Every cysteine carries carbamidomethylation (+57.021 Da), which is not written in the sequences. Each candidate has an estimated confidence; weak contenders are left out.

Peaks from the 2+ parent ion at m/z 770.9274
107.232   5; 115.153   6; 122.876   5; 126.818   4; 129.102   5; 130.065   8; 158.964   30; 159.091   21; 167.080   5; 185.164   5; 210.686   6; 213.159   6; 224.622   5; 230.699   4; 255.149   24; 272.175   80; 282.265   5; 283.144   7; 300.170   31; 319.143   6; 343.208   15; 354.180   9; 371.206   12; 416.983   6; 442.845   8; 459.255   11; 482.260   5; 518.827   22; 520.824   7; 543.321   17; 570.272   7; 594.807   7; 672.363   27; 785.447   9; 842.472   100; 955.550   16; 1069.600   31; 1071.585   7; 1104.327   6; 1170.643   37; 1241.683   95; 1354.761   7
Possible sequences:
* WLATNLGIETVAPR (99%)
Modifications: none
Theoretical neutral mass: 1539.8409 Da
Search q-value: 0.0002
Species: Nitrososphaera viennensis
Interpreted peaks: 159.091 Imm-W | 255.149 y2-NH3 | 272.175 y2 | 300.170 b2 | 343.208 y3 | 371.206 b3 | 543.321 y5 | 672.363 y6 | 785.447 y7 | 842.472 y8 | 955.550 y9 | 1069.600 y10 | 1170.643 y11 | 1241.683 y12 | 1354.761 y13

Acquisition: Biological source: Nitrososphaera viennensis EN76. Sample details: strain: EN76; material: membrane fraction; medium: freshwater medium with ammonium chloride and pyruvate; setting: continuous bioreactor culture; extract: n-dodecyl-beta-D-maltoside solubilised membrane proteins, gel bands. For digestion, trypsin was used. The mass spectrometer was Q Exactive HF. The software merged each recognised isotope cluster into one peak at charge 1.